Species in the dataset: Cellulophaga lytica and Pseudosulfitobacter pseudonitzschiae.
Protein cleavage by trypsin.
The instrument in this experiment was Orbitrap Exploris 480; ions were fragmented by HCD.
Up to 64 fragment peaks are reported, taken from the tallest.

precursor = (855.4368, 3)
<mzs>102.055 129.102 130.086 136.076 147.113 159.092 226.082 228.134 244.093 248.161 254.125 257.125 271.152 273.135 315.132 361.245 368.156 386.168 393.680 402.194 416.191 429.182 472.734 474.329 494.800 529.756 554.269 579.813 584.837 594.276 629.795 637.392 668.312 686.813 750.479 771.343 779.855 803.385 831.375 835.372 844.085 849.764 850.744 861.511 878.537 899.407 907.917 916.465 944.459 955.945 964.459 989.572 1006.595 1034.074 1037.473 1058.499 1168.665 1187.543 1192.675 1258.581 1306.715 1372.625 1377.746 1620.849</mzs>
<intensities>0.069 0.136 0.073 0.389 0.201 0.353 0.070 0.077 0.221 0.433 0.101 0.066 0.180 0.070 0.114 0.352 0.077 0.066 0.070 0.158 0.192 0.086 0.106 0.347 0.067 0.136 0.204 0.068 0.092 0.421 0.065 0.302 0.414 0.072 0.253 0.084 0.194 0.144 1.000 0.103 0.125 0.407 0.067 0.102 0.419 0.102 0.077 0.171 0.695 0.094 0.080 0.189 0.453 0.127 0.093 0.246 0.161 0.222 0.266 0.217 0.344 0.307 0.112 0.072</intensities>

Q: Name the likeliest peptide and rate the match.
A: NRPADNYINEANWQQLYLLTK (confidence 0.99)

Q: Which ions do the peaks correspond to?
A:
- 831.375: b7
- 944.459: b8
- 1006.595: y8
- 248.161: y2
- 594.276: b10++
- 878.537: y7
- 668.312: b6
- 849.764: precursor-NH3+++
- 136.076: immonium Y
- 159.092: immonium W
- 361.245: y3
- 474.329: y4
- 1306.715: y10
- 1372.625: b12
- 637.392: y5
- 1192.675: y9
- 750.479: y6
- 1058.499: b9
- 1187.543: b10
- 244.093: internal NE
- 1258.581: b11
- 554.269: b5
- 147.113: y1
- 779.855: b13++
- 416.191: b7++
- 989.572: y8-NH3
- 271.152: b2
- 916.465: a8
- 803.385: a7
- 529.756: b9++
- 129.102: y1-H2O
- 315.132: internal NEA
- 1377.746: y11
- 472.734: b8++
- 835.372: b14-NH3++
- 899.407: b15-NH3++
- 861.511: y7-NH3
- 254.125: b2-NH3
- 955.945: b16-NH3++
- 1037.473: b17-NH3++
- 771.343: b13-NH3++
- 964.459: b16++
- 907.917: b15++
- 228.134: internal IN
- 130.086: y1-NH3
- 1620.849: y13
- 686.813: b12++
- 226.082: internal NE-H2O
- 102.055: immonium E
- 494.800: y8-H2O++
- 257.125: internal QQ
- 629.795: b11++

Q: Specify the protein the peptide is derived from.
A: Uncharacterized protein (Celly_3061, F0RDD6, Cellulophaga lytica), residues 6 to 26.

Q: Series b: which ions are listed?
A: b2, b5, b6, b7, b8, b9, b10, b11, b12, b13, b15 and b16.

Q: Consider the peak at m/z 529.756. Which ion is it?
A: For m/z 529.756, the assignment is b9++: the first 9 residues (NRPADNYIN), charge 2+.

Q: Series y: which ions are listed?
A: y1, y2, y3, y4, y5, y6, y7, y8, y9, y10, y11 and y13.